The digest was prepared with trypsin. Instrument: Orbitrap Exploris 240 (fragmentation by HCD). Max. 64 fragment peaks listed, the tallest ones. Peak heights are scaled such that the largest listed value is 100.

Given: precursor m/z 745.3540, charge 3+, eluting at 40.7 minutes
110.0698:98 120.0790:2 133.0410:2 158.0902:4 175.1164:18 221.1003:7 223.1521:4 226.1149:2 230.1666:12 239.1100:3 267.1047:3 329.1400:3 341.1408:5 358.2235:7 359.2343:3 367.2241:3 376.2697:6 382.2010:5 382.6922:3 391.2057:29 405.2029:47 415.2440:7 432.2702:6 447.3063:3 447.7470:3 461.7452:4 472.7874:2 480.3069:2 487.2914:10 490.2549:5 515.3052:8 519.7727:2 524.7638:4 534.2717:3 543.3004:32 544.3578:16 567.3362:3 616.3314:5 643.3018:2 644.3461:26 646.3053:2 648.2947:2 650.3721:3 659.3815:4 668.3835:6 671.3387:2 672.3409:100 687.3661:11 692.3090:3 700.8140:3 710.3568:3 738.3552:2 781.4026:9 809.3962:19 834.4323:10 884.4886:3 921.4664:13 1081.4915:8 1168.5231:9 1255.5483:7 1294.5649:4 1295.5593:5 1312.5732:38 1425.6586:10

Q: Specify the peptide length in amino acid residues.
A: A total of 18 residues.

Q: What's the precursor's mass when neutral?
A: (m/z − 1.00728) × 3 = 2233.040 Da.

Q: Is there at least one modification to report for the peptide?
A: Yep: a TMT 6/10/11-plex tag on the N-terminus and carbamidomethylation on C10.

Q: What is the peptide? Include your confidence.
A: [+229.1629]-QGQEHIGSSC[+57.0215]SFAEQALR [very strong, 99%]

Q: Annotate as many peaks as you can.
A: 175.12 y1, 359.23 y3, 487.29 y4, 616.33 y5, 687.37 y6, 834.43 y7, 921.47 y8, 1081.49 y9, 1168.52 y10, 1255.55 y11, 1312.57 y12, 1425.66 y13, 358.22 b1, 415.24 b2, 543.30 b3, 672.34 b4, 809.40 b5, 405.20 b5^2, 461.75 b6^2, 490.25 b7^2, 700.81 b11^2, 158.09 y1-NH3, 1294.56 y12-H2O, 1295.56 y12-NH3, 524.76 b8-H2O^2, 648.29 b10-H2O^2, 515.31 a3, 644.35 a4, 781.40 a5, 239.11 int(EH-CO), 267.10 int(EH), 329.14 int(AEQ), 110.07 immonium H, 120.08 immonium F, 133.04 immonium C(cam), 230.17 whole tag